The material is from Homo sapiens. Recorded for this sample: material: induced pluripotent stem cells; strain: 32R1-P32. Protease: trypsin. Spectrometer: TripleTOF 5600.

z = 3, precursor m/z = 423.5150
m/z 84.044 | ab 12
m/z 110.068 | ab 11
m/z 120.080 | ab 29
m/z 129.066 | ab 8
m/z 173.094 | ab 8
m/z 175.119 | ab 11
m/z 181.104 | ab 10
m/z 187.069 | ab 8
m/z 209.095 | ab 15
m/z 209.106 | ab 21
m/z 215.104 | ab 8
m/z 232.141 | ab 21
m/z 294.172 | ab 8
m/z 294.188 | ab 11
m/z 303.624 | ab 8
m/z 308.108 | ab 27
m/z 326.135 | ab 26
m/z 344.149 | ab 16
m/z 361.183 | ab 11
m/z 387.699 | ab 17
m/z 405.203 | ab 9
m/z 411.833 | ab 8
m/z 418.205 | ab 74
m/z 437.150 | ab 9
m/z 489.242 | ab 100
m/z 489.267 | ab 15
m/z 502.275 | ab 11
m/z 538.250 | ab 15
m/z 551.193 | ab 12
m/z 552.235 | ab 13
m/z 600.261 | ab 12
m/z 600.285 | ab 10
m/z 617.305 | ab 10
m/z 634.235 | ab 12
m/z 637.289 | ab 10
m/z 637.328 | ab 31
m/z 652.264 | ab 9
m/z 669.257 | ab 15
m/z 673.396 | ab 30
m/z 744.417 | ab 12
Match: FC(+57.02)ENTQAGEGR (confidence 99%)
Modifications: carbamidomethylation on C2 | Formula: C50H77N17O20S | Calculated monoisotopic mass: 1267.5251 Da | Bonds covered: 9 of 10 | Protein match: Golgi apparatus protein 1 (GLG1, Q92896) | Precursor neutral mass: 1267.523 Da | Order not fixed by the main ion series: F1-C2
Fragment assignments: 84.04 (imm(E-H2O)), 120.08 (imm(F)), 129.07 (int AG), 175.12 (y1+), 232.14 (y2+), 308.11 (b2+), 361.18 (y3+), 418.21 (y4+), 437.15 (b3+), 489.24 (y5+), 551.19 (b4+), 552.24 (y10-H2O++), 617.31 (y6+), 634.24 (b5-H2O+)